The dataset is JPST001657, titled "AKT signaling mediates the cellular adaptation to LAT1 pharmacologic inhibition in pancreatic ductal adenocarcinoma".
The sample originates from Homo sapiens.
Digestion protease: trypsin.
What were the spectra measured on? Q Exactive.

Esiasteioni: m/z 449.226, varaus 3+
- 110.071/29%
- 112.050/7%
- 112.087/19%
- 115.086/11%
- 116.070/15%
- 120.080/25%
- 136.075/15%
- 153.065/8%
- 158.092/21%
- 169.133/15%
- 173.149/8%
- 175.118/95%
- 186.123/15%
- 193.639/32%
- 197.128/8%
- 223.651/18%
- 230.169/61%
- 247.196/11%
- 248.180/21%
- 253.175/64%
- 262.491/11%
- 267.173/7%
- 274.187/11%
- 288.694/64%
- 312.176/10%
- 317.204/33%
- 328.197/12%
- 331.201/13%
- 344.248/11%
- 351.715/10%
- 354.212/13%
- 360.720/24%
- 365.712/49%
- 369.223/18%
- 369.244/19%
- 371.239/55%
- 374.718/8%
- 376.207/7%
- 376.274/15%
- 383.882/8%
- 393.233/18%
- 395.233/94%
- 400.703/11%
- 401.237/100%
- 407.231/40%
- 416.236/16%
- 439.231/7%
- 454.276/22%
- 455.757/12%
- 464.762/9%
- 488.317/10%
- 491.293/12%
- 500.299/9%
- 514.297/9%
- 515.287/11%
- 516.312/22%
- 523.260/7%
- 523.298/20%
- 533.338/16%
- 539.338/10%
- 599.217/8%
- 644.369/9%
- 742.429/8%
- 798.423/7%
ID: (tmt)-RFQS(ph)M(ox)PVR
Confidence: 99%
Modifications: a TMT 6/10/11-plex tag on the N-terminus, phosphorylation on S4 and oxidation on M5; Calculated mass: 1344.6576 Da; Matched intensity: 36%; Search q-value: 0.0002; Species: Homo sapiens; Measured neutral mass: 1344.656 Da; Order taken from the database: S4-M5
Labelled peaks: 175.118 [y1], 274.187 [y2], 371.239 [y3], 186.123 [y3(2+)], 193.639 [b1(2+)], 533.338 [b2], 267.173 [b2(2+)], 331.201 [b3(2+)], 158.092 [y1-NH3], 354.212 [y3-NH3], 454.276 [y4-CH4SO], 516.312 [b2-NH3], 644.369 [b3-NH3], 365.712 [b4-H3PO4(2+)], 439.231 [b5-H3PO4(2+)], 112.087 [immonium R-NH3], 120.080 [immonium F], 230.169 [intact tag]